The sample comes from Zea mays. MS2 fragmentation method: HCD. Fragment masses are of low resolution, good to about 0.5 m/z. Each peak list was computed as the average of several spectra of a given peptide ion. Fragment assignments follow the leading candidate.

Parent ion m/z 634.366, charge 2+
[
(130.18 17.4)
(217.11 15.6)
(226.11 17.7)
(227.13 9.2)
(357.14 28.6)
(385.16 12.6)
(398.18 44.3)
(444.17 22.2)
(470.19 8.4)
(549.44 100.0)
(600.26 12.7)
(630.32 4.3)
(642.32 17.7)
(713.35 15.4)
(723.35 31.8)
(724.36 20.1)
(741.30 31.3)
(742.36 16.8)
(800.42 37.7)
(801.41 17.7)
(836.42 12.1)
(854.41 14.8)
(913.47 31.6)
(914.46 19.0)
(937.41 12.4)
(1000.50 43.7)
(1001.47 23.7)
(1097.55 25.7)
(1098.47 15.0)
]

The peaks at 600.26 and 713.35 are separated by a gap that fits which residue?
A difference of 113.09 is observed; it matches leucine or isoleucine (L/I), residue mass 113.08.

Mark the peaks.
357.14,y3 +IPK
600.26,y5 +QD
713.35,y6 +L
800.42,y7 +S
913.47,y8 +L
1000.50,y9 +S
1097.55,y10 +P
549.44,y10²⁺
226.11,y2-H2O
801.41,y7 13C
914.46,y8 13C
1001.47,y9 13C
1098.47,y10 13C

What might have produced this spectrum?
1) AVPSLSLQDIPK (99%)

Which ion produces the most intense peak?
The ion observed at m/z 549.44 is y10²⁺. It represents the last 10 residues (PSLSLQDIPK), charge 2+.

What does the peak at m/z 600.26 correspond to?
At m/z 600.26 the ion is y5, which denotes the last 5 residues (QDIPK), charge 1+.